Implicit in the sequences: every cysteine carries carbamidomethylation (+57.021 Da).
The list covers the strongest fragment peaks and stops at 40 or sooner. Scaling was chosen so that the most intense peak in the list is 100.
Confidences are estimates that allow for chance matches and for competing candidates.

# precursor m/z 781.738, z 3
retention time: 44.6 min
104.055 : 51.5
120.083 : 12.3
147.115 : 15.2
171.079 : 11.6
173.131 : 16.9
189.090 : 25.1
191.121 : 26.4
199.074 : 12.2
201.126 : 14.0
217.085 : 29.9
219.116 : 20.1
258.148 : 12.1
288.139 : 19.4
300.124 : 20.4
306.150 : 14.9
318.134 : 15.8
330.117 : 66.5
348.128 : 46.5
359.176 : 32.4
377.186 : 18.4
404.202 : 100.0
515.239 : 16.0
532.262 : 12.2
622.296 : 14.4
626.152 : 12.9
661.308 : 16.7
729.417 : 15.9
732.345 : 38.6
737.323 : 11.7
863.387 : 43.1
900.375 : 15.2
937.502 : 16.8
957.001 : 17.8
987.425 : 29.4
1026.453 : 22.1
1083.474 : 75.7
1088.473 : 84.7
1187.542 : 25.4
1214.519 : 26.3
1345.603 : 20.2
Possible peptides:
#1 TSELNEVNKGPNESVIENIEK (tentative)
Neutral mass: 2342.192 Da
Interpreted peaks:
- 147.115: y1
- 957.001: y17(2+)
- 189.090: b2
- 318.134: b3
- 258.148: y2-H2O
- 171.079: b2-H2O
- 300.124: b3-H2O

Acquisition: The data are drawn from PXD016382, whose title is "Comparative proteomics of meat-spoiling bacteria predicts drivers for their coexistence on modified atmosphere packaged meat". Conditions of this sample: material: bacterial cells; medium: meat simulation medium; time: exponential growth phase. Protease used: trypsin. Spectra from Q Exactive HF-X, fragmentation method HCD.